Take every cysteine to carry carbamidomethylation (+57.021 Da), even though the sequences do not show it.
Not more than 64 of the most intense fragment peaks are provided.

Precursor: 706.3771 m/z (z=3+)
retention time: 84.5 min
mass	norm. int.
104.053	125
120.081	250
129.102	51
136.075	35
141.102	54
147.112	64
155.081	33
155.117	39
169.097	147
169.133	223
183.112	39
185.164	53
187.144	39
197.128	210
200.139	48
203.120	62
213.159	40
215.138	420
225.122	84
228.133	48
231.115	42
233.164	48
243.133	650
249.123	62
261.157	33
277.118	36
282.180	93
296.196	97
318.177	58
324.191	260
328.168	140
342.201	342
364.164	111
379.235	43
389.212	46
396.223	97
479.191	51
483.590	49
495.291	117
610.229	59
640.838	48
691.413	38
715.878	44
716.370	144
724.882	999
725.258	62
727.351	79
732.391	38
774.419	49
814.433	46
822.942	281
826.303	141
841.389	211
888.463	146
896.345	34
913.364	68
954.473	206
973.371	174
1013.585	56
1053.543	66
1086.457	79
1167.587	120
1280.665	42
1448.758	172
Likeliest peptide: ELVMPVPALNVINGGSHAGNK [secure]
Modified residues: none; Elemental formula: C92H153N27O28S; Precursor error: -0.2 ppm; Measured neutral mass: 2116.109 Da; Order not fixed by the main ion series: E1-L2, P7-A8, G14-H17
Ion assignments:
- y1 +K, 147.112
- y2 +N, 261.157
- y3 +G, 318.177
- y4 +A, 389.212
- y8, 727.351
- y9 +N, 841.389
- y10 +I, 954.473
- y11 +V, 1053.543
- y12 +N, 1167.587
- y13 +L, 1280.665
- y13(2+), 640.838
- y15 +PA, 1448.758
- y15(2+), 724.882
- y16(2+) +V, 774.419
- y17(2+) +P, 822.942
- y18(2+) +M, 888.463
- b2 +EL, 243.133
- b3 +V, 342.201
- y1-H2O, 129.102
- y15-H2O(2+), 715.878
- y15-NH3(2+), 716.370
- y17-NH3(2+), 814.433
- b2-H2O, 225.122
- b3-H2O, 324.191
- a2, 215.138
- int(PA-CO), 141.102
- int(PA), 169.097
- int(PV-CO), 169.133
- int(LV-CO), 185.164
- int(PV), 197.128
- int(LN-CO), 200.139
- int(VM-CO), 203.120
- int(LV), 213.159
- int(LN), 228.133
- int(VM), 231.115
- int(PAL), 282.180
- int(VMP), 328.168
- int(PALN), 396.223
- int(PALNV), 495.291
- immonium M, 104.053

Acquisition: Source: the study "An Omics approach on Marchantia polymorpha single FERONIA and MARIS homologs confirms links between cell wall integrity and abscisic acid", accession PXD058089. The sample is from Marchantia polymorpha. Sample details: run type: fraction series; material: thallus with rhizoids; pooled conditions: Tak-1, Tak-2, Mpfer-1, Mpmri-1; extract: strong cation exchange fractionation; fraction: SCX fraction 7. Digestion: trypsin. Fragmentation was carried out by HCD, with Q Exactive Plus as the instrument.